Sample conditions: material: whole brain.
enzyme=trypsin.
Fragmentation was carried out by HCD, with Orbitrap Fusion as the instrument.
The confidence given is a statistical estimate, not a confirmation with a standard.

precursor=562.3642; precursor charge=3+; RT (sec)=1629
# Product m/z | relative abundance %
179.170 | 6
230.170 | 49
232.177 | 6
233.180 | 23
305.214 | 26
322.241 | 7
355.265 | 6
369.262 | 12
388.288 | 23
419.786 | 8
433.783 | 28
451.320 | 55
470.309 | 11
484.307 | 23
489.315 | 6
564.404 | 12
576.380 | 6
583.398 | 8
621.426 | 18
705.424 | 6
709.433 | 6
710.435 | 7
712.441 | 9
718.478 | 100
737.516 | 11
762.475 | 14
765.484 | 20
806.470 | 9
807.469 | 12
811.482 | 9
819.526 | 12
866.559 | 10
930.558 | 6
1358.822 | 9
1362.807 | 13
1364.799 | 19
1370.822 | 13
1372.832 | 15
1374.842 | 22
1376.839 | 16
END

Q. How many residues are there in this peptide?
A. Residue count: 7.

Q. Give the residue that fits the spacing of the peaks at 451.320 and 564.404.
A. gap=113.084; residue=leucine or isoleucine (L/I); residue mass=113.084

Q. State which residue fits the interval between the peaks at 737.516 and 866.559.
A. Measured gap 129.043 versus residue mass 129.043: a match to glutamate (E).

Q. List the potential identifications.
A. [+304.2071]-K[+304.2071]ETPGLK[+304.2071], probability 0.99

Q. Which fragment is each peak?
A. 305.214 -> whole tag; 369.262 -> b1^2; 433.783 -> b2^2; 451.320 -> y1; 484.307 -> b3^2; 564.404 -> y2; 621.426 -> y3; 718.478 -> y4; 737.516 -> b1; 819.526 -> y5; 866.559 -> b2; 930.558 -> y6-H2O